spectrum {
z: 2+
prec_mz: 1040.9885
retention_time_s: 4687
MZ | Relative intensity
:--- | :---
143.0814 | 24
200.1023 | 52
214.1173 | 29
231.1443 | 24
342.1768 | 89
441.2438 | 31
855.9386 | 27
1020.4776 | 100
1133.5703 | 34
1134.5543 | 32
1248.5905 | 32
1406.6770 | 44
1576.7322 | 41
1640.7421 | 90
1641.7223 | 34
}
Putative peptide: AAAQVSM[+15.9949]GTDISESDLDNIK
Match confidence: highly likely, 90%
Other contenders: none
Formula: C84H141N23O36S; Matched intensity: 83%; Source protein: Nop domain-containing protein (CHLRE_10g441400v5, A0A2K3DAI9); Protein positions: 235-254; Measured neutral mass: 2079.962 Da
Peak identities: b2+ at 143.0814, AQ internal at 200.1023, b3+ at 214.1173, b4+ at 342.1768, b5+ at 441.2438, y9+ at 1020.4776, y10+ at 1133.5703, y11+ at 1248.5905, y13+ at 1406.6770, y15-CH4SO+ at 1576.7322, y15+ at 1640.7421

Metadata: Sampled organism(s): Chlamydomonas reinhardtii. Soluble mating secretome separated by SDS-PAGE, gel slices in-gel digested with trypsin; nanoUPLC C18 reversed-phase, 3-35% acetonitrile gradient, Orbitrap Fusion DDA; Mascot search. Experimental condition: material: soluble secretome of mating gametes; extract: SDS-PAGE gel slice, tryptic digest. Protease used: trypsin. Spectra were acquired on Orbitrap Fusion.